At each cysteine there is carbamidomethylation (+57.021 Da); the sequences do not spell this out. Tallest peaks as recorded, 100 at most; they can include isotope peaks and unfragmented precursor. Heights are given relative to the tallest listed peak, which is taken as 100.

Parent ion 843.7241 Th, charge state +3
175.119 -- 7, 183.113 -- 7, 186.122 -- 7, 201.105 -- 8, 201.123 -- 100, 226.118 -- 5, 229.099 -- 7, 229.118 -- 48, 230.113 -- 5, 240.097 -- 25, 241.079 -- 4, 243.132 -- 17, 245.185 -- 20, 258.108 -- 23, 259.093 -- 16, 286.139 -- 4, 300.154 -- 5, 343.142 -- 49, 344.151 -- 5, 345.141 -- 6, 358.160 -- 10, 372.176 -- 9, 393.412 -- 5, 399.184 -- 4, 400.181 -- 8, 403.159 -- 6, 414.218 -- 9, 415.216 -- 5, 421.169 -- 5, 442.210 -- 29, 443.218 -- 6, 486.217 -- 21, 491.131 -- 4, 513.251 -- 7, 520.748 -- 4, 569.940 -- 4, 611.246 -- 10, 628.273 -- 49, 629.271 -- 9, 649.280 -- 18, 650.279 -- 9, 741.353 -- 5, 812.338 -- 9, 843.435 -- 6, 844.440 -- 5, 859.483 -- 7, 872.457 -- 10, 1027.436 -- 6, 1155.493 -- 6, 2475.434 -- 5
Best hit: DIEQYYNTQIEEMPMNVADLI - fairly high, 90%
Mods: none | Chemical formula: C110H169N25O39S2 | Explained intensity: 66% | Bond coverage: 9 of 20 | Protein match: RNA helicase (TRIADDRAFT_38231, B3S7L7) | Location: 200-220 | Observed mass: 2528.150 Da | Stretches of unproven order: D1-I2, N7-T8, I10-M13, P14-D19
Assignments: 245.185 y2, 872.457 y8, 229.118 b2, 358.160 b3, 486.217 b4, 649.280 b5, 812.338 b6, 1027.436 b8, 1155.493 b9, 201.123 a2, 286.139 int VAD, 300.154 int ADL, 343.142 int PMN, 372.176 int IEE, 400.181 int NVAD, 403.159 int EQY-H2O, 421.169 int EQY, 442.210 int PMNV, 513.251 int PMNVA, 628.273 int PMNVAD, 629.271 int PMNVAD isotope, 650.279 b5 isotope

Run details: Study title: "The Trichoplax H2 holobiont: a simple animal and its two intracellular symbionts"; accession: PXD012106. The biological material was derived from Trichoplax sp. H2. The sample: material: whole animals. The protease used was trypsin. Instrument used: Q Exactive. Fragmentation used: HCD.